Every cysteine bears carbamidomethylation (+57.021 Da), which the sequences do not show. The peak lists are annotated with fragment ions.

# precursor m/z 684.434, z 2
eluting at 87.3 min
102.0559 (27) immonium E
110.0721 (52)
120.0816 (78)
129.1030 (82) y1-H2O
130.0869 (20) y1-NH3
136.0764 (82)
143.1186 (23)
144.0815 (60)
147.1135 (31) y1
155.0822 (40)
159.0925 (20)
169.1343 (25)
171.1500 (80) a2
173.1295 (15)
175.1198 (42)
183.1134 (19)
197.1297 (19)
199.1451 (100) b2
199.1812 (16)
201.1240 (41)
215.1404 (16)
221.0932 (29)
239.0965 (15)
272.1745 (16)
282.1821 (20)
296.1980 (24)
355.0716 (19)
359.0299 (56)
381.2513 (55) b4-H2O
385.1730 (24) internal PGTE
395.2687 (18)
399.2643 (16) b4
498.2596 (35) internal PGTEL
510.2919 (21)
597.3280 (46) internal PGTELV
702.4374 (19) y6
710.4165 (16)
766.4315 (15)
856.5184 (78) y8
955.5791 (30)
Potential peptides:
* VVVTIPGTELVIK	90%
Modified residues: none
Molecular formula: C64H114N14O18
Monoisotopic mass: 1366.8436 Da
Share of listed intensity explained: 43%
Bond coverage: 5 of 12
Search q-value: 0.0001
Protein's organism: Kuenenia stuttgartiensis
Order not fixed by the main ion series: V3-T4, P6-G7, T8-I12

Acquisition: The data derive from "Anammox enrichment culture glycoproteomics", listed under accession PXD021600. Species listed for the study: Candidatus Kuenenia stuttgartensis and Candidatus Brocadia sapporoensis. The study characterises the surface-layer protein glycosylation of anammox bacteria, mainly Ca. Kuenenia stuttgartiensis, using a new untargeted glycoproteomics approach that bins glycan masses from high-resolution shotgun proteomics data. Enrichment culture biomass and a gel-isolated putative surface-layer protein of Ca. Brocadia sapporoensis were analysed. Sample details: material: enrichment culture biomass. For digestion, trypsin was used. The instrument was Q Exactive, and the fragmentation method was HCD.